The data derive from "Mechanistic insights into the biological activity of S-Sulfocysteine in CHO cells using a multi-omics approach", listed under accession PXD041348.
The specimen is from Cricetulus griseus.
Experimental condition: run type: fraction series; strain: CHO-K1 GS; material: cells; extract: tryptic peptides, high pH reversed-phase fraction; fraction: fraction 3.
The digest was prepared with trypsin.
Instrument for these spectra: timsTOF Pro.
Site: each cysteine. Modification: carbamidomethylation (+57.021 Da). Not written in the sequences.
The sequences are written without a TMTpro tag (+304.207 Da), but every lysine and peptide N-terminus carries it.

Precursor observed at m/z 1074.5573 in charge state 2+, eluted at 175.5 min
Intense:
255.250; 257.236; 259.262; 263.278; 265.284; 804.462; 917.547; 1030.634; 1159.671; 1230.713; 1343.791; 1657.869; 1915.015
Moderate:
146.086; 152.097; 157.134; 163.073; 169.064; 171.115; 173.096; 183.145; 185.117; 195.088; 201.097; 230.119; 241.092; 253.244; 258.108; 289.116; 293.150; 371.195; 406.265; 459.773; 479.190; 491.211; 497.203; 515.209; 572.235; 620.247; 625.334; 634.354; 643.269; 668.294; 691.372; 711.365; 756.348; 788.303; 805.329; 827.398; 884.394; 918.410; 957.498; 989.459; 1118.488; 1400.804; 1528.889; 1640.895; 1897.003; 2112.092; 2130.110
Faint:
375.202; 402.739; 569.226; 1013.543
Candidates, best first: {"TPMGLLLEALGQEQEAGS": 0.99}
Modified residues: only the fixed ones
Molecular formula: C86[13C]7H155N21[15N]2O32S
Calculated mass: 2147.1105 Da
Mass error: -4.9 ppm
Explained intensity: 53%
Protein match: PRA1 family protein (Praf2, A0A061HX82)
Position in protein: 161-178
Organism: Cricetulus griseus
Precursor neutral mass: 2147.100 Da
Marked peaks: 163.07 y2; 258.11 internal-QE; 371.20 internal-EALG; 406.27 b1; 491.21 y5; 515.21 internal-QEQE; 620.25 y6; 634.35 b3; 691.37 b4; 788.30 y8-NH3; 804.46 b5; 805.33 y8; 917.55 b6; 918.41 y9; 989.46 y10; 1030.63 b7; 1118.49 y11; 1159.67 b8; 1230.71 b9; 1343.79 b10; 1400.80 b11; 1528.89 b12; 1640.90 b13-NH3; 1897.00 b15-H2O; 1915.02 b15